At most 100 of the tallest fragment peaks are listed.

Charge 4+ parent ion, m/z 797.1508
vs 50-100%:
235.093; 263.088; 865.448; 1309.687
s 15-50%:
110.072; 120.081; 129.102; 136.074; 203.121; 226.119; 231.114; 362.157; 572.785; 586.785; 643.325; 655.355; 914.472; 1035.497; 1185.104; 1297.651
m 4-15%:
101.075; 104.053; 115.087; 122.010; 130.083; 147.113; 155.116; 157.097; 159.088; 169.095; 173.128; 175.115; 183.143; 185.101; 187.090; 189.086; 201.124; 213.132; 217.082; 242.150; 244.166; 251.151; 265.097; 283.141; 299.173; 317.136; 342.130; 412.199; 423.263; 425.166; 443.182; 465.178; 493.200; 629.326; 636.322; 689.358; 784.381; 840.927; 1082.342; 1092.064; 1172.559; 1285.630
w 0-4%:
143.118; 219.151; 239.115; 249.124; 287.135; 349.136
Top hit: C[Methylthio]IVMVPQWGTHQTVHLPGQLPQHEYLK 0.90
Molecular formula: C144H221N39O37S3
Calculated mass: 3184.5773 Da
Precursor mass error: -1.0 ppm
Intensity explained: 67%
Bond coverage: 11 of 26
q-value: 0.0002
Observed mass: 3184.574 Da
Stretches of unproven order: C1-I2, P6-W8, G9-L16, P17-L20, H23-E24, Y25-L26
Fragment matches: 104.05 [imm. M]; 110.07 [imm. H]; 122.01 [a1]; 129.10 [y1-H2O]; 136.07 [imm. Y]; 147.11 [y1]; 173.13 [TV-CO internal]; 201.12 [TV internal]; 203.12 [VM-CO internal]; 226.12 [PQ internal]; 231.11 [VM internal]; 235.09 [a2]; 239.12 [TH internal]; 242.15 [QL internal]; 251.15 [HL internal]; 263.09 [b2]; 283.14 [PGQ internal]; 299.17 [GQL internal]; 362.16 [b3]; 412.20 [PQW internal]; 423.26 [y3]; 493.20 [b4]; 655.36 [y11 2+]; 689.36 [y5]; 865.45 [y22 3+]; 914.47 [y7]; 1092.06 [y19 2+]; 1185.10 [b21 2+]; 1297.65 [y22 2+]; 1309.69 [y11]

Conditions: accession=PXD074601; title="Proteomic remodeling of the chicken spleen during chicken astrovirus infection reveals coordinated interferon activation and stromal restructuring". Sample source (organism): Gallus gallus. Sample conditions: strain: specific-pathogen-free White Leghorn; material: spleen; time: 4 days post-infection. The protein sample was treated with trypsin for digestion. Note that the instrument was Q Exactive.